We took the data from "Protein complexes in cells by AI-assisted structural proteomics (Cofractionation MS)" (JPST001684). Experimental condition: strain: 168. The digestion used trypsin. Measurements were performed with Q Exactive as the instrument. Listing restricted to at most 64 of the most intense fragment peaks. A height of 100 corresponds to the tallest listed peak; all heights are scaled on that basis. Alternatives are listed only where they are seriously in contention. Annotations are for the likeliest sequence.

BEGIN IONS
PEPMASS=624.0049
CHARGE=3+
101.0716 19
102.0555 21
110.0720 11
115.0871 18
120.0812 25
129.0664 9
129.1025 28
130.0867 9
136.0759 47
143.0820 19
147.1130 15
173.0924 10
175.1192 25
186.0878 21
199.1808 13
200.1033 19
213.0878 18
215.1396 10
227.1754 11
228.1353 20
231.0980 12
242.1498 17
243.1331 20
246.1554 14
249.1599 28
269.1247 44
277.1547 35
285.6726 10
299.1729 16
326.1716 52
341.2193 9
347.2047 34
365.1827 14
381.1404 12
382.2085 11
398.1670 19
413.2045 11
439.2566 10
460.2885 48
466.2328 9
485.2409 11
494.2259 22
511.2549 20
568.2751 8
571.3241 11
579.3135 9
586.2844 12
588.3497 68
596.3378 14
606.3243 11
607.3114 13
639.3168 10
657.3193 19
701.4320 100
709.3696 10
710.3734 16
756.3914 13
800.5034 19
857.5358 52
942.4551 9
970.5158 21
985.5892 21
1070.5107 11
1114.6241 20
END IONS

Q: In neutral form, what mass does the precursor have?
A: Multiplying (m/z − 1.00728) by 3 gives a neutral mass of 1868.993 Da.

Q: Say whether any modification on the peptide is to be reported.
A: None.

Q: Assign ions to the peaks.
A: 175.12 y1, 246.16 y2, 347.20 y3, 460.29 y4, 588.35 y5, 701.43 y6, 800.50 y7, 985.59 y10, 1114.62 y11, 143.08 b2, 200.10 b3, 485.24 b6, 586.28 b7, 657.32 b8, 756.39 b9, 942.46 b11, 1070.51 b13, 571.32 y5-NH3, 285.67 y5-H2O 2+, 568.28 b7-H2O, 639.32 b8-H2O, 115.09 a2, 129.07 int. AG, 173.09 int. TA, 186.09 int. GAG, 215.14 int. LT, 228.14 int. AGV, 242.15 int. LQ, 341.22 int. VLQ, 101.07 Q immonium, 102.06 E immonium

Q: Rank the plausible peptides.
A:
1. AAGADVTAVEGAGVLQLTAR	99%

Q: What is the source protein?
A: Probable molybdopterin-guanine dinucleotide biosynthesis adapter protein (mobB, O31704), residues 64 to 83.

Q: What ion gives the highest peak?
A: m/z: 701.4320 | Ion: y6 | Description: the last 6 residues (LQLTAR), charge 1+